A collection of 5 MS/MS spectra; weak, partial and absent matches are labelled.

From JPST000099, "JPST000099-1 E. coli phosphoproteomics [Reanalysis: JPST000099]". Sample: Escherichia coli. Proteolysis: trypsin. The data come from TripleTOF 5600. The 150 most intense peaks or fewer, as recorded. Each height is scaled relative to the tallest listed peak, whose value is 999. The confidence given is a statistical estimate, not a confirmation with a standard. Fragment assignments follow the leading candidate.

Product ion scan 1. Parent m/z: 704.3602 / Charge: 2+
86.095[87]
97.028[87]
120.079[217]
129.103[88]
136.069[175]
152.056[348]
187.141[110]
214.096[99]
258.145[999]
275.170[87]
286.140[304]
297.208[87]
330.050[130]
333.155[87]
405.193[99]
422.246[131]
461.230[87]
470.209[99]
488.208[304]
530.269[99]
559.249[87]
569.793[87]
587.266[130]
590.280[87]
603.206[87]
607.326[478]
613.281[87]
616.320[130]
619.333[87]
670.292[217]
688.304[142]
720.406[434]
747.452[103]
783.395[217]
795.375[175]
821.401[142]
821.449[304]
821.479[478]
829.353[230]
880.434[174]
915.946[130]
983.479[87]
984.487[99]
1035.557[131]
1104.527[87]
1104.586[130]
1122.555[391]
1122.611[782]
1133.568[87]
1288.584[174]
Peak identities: 275.170 [y3 +AGK]; 422.246 [y4 +F]; 607.326 [y6 +GQ]; 720.406 [y7 +L]; 821.449 [y8 +T]; 1035.557 [y10 +DV]; 286.140 [b2 +[Carbamidomethyl]-DL]; 488.208 [b4 +SD]; 587.266 [b5 +V]; 688.304 [b6 +T]; 1133.568 [b10]; 129.103 [y1-18]; 1104.586 [y11-18]; 670.292 [b6-18]; 783.395 [b7-18]; 258.145 [a2]; 333.155 [internal GQF]; 86.095 [imm. L/I]; 120.079 [imm. F]
Suggested sequence: [Carbamidomethyl]-DLSDVTLGQFAGK [likely]

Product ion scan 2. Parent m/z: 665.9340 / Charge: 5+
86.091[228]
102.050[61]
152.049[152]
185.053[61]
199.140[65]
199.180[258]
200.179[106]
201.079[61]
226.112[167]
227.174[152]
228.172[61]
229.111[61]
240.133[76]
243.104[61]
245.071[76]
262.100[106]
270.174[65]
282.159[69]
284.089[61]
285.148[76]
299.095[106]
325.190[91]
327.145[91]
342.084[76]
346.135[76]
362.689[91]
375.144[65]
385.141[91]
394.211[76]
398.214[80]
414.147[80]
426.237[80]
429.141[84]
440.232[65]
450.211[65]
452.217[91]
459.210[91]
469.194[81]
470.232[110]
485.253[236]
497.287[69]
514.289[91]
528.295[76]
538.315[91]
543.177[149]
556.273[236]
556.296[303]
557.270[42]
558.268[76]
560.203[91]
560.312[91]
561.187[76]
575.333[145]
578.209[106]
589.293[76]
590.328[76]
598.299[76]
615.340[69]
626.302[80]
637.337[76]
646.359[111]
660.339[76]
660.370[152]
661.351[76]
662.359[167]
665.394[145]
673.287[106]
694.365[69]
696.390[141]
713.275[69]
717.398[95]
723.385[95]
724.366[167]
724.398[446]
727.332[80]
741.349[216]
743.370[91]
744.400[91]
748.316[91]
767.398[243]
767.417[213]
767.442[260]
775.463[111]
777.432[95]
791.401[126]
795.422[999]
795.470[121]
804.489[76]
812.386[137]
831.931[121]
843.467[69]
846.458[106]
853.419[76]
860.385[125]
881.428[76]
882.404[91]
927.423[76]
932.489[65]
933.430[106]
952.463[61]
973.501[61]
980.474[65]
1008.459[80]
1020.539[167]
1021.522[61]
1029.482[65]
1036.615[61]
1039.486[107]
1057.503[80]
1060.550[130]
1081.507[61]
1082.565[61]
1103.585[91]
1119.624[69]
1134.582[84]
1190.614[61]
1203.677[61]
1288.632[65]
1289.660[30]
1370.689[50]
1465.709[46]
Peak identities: 262.100 [y2 +NE]; 578.209 [y6]; 748.316 [y8 +GL]; 1288.632 [y13]; 485.253 [b5]; 556.273 [b6 +A]; 724.366 [b8 +PA]; 362.689 [b8^2+]; 795.422 [b9 +A]; 398.214 [b9^2+]; 1020.539 [b11 +PQ]; 560.312 [b12^2+ +V]; 646.359 [b14^2+ +TA]; 560.203 [y6-18]; 561.187 [y6-17]; 673.287 [y7-18]; 282.159 [b3-17]; 637.337 [b14-18^2+]; 528.295 [a6]; 767.417 [a9]; 325.190 [internal PQV]; 426.237 [internal PQVT]
Suggested sequence: RAAGEAPAAPQVTAEDASASLAELLNAGLGGSDNE isolated at M+2 [possible]; else RAAGEAPAAPQVTAEDASASLAELLN[Deamidated]AGLGGSDNE isolated at M+1 [unlikely]

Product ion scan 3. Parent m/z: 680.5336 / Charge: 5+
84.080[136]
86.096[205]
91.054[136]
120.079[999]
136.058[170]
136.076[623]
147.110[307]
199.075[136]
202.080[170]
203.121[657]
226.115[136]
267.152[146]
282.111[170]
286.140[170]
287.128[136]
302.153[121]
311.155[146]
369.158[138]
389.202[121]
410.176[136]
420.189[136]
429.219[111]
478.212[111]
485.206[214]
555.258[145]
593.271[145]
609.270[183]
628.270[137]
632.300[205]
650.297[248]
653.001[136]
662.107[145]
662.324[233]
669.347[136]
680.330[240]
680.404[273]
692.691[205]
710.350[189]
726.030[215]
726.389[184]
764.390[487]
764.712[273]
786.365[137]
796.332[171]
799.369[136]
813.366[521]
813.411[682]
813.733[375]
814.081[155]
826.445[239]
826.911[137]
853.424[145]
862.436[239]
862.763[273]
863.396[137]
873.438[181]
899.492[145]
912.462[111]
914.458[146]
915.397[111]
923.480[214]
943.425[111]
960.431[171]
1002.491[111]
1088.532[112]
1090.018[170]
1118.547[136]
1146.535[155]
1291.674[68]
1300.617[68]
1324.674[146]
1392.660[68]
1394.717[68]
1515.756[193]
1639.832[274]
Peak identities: 826.445 [y14^2+]; 923.480 [y16^2+ +GH]; 1088.532 [y19^2+ +TTQ]; 726.030 [y19^3+]; 764.390 [y20^3+ +D]; 813.411 [y21^3+ +F]; 862.436 [y22^3+ +F]; 302.153 [b3 +MVA]; 650.297 [b6 +FSN]; 813.366 [b7 +Y]; 960.431 [b8 +F]; 914.458 [y16-18^2+]; 632.300 [b6-18]; 796.332 [b7-17]; 943.425 [b8-17]; 203.121 [a2]; 680.330 [parent^5+]; 410.176 [internal FFD]; 420.189 [internal AFSN]; 84.080 [imm. K-17]; 86.096 [imm. L/I]; 120.079 [imm. F]; 136.076 [imm. Y]; 862.763 [y22^3+ isotope]
Suggested sequence: MVAFSNYFFDTTQGHSQINGC[Carbamidomethyl]TVRNVYIK isolated at M+1 [possible]

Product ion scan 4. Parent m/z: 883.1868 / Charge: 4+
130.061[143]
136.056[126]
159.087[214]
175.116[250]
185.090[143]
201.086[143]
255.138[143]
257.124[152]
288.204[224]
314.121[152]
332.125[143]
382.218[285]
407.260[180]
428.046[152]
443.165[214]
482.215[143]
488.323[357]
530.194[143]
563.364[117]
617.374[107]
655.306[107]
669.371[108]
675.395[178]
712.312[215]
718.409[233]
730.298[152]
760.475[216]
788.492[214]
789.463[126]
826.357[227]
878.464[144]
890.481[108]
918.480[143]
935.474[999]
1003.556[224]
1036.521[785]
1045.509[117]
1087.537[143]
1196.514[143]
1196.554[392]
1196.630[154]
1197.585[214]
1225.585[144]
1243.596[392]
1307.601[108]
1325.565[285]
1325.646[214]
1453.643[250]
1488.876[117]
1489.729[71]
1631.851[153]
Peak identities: 175.116 [y1 +R]; 288.204 [y2 +L]; 488.323 [y4 +SL]; 617.374 [y5 +E]; 718.409 [y6 +T]; 935.474 [y8 +GC[Carbamidomethyl]]; 1036.521 [y9 +T]; 1196.554 [y10 +C[Carbamidomethyl]]; 1325.565 [y11 +E]; 1453.643 [y12 +Q]; 332.125 [b3 +EMA]; 1243.596 [b11]; 918.480 [b16^2+]; 1307.601 [y11-18]; 1325.646 [y23-18^2+]; 314.121 [b3-18]; 443.165 [b4-18]; 530.194 [b5-18]; 730.298 [b7-18]; 1225.585 [b11-18]; 1631.851 [b15-18]; 201.086 [internal AE]; 257.124 [internal GAQ]; 382.218 [internal PQR]; 675.395 [internal PQRPPV]
Suggested sequence: EMAESVTNPQRPPVIWIGAQEC[Carbamidomethyl]TGC[Carbamidomethyl]TESLLR [probable]

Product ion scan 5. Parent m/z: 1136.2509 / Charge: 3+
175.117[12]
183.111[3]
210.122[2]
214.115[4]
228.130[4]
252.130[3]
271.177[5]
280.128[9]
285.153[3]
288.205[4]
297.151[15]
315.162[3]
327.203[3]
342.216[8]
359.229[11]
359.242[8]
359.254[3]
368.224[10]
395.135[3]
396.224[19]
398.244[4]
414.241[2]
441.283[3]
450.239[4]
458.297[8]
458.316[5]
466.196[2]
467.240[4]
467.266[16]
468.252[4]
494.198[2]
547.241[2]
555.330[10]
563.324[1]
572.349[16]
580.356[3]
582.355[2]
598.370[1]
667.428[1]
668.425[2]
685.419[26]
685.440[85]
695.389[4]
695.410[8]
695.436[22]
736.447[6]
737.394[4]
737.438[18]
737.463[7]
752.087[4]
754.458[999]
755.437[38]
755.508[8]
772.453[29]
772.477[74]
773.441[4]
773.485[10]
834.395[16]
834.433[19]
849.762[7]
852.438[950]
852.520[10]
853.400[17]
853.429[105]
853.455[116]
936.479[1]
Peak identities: -
Suggested sequence: not identified